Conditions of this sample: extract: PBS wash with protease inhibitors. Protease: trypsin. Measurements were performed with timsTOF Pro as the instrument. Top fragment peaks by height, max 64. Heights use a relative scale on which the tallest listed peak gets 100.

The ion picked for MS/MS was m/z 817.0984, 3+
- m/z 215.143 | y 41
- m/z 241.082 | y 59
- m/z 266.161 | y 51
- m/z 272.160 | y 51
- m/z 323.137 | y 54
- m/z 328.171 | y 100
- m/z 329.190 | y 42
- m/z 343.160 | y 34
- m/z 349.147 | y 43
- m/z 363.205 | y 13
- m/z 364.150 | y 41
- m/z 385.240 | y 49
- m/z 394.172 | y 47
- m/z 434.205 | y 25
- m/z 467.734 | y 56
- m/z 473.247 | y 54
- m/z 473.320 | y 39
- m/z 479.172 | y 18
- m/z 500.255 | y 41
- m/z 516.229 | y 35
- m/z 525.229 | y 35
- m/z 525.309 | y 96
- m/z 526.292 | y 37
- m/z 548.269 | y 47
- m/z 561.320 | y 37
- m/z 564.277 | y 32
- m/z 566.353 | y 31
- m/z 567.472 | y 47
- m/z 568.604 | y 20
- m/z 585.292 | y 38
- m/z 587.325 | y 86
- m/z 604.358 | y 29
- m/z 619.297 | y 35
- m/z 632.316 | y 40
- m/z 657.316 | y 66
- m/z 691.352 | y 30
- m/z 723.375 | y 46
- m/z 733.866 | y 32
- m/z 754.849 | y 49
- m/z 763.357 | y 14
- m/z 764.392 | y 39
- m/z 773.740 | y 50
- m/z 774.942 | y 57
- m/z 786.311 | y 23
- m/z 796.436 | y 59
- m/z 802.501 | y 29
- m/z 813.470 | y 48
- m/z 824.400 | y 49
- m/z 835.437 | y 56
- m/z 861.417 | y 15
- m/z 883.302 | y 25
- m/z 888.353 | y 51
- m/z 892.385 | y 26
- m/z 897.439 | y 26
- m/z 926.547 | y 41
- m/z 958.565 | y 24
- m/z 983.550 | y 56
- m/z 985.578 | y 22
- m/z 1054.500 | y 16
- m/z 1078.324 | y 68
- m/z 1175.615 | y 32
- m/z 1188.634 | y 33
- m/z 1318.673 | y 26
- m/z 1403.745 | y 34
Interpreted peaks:
329.19,y3 +GPR
473.25,y5 +GS
813.47,y8 +NIL
926.55,y9 +I
983.55,y10 +G
272.16,b3 +TAV
548.27,b5 +FE
1175.62,b11
733.87,b14++ +AGY
796.44,y8-NH3
Sequence: TAVFESDIALKAGYGINILGSGPR [very likely]
Modifications: none
Elemental formula: C110H177N29O34
Cleavages seen: 8 of 23
Neutral mass: 2448.273 Da